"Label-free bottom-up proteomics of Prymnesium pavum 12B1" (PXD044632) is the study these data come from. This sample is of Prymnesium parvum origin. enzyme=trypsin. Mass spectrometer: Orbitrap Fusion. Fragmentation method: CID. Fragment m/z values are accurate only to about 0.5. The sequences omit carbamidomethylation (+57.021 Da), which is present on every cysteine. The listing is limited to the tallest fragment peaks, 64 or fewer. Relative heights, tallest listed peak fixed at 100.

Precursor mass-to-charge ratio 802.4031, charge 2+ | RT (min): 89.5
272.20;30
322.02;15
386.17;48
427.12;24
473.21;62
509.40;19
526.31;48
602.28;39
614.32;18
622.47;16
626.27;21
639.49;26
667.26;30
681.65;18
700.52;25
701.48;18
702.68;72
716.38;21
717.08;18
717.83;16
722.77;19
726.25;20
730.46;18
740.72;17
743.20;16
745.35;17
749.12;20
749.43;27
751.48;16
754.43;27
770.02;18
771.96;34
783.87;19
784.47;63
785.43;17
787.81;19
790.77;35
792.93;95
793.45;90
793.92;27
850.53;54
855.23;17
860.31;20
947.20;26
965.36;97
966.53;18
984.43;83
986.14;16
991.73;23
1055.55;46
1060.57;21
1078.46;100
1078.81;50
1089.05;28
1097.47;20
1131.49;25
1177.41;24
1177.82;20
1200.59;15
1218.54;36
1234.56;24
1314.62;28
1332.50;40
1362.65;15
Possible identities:
#1 AAVNAVLDTFESNPR	0.99
Modifications: none; Molecular formula: C69H110N20O24; Calculated monoisotopic mass: 1602.8002 Da; Intensity explained: 50%; Backbone bonds with an ion: 10 of 14; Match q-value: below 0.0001; Protein match: TIR domain-containing protein (AB1Y20_005755, A0AB34J0N1); Protein's organism: Prymnesium parvum; Order taken from the database: A1-V3, N4-A5, P14-R15
Fragment annotation:
y9: 1078.46
y8: 965.36
p-H2O++: 792.93
b10-H2O: 984.43
y4: 473.21
y7: 850.53
b6: 526.31
y3: 386.17
b13: 1332.50
y5: 602.28
b12: 1218.54
y2: 272.20
b13-H2O: 1314.62
b8: 754.43
y6: 749.43
b7: 639.49
b11: 1131.49
y10: 1177.41
b5: 427.12
y9-H2O: 1060.57
b6-NH3: 509.40
y8 isotope: 966.53
b7-NH3: 622.47
b12-H2O: 1200.59
y12: 1362.65